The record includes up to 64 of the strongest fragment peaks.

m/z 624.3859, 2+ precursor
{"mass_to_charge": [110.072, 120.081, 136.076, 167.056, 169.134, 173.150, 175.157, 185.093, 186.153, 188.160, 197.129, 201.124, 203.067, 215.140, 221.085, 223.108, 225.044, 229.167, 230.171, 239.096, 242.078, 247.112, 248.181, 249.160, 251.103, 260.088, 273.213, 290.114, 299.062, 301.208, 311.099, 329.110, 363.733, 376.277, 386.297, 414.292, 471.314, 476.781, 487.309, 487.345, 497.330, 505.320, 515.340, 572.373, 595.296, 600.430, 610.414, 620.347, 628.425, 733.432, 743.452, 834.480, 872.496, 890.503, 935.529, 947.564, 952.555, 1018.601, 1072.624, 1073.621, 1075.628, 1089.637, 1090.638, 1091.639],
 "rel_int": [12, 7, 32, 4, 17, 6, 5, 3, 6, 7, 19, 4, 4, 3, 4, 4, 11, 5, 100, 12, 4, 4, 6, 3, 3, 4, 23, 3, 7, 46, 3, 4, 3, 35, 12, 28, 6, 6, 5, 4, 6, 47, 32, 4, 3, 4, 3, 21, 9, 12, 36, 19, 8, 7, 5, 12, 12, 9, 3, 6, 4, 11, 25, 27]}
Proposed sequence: [+229.1629]-ALTLN[+0.9840]EK[+229.1629]
Reliability: tentative, 50%
Other contenders: [+229.1629]-LATLN[+0.9840]EK[+229.1629] [doubtful, 25%]
Measured neutral mass: 1246.757 Da
Assignments (top candidate):
mz,ion
197.129,int LT-H2O
215.140,int LT
230.171,cleaved tag
273.213,a1
301.208,b1
376.277,y1
386.297,a2
414.292,b2
487.309,y2-H2O
487.345,a3
497.330,b3-H2O
505.320,y2
515.340,b3
600.430,a4
610.414,b4-H2O
620.347,y3
628.425,b4
733.432,y4
743.452,b5
834.480,y5
872.496,b6
947.564,y6

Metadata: Taxonomy: Mus musculus. Sample details: strain: C57BL/6J; material: pancreatic islets.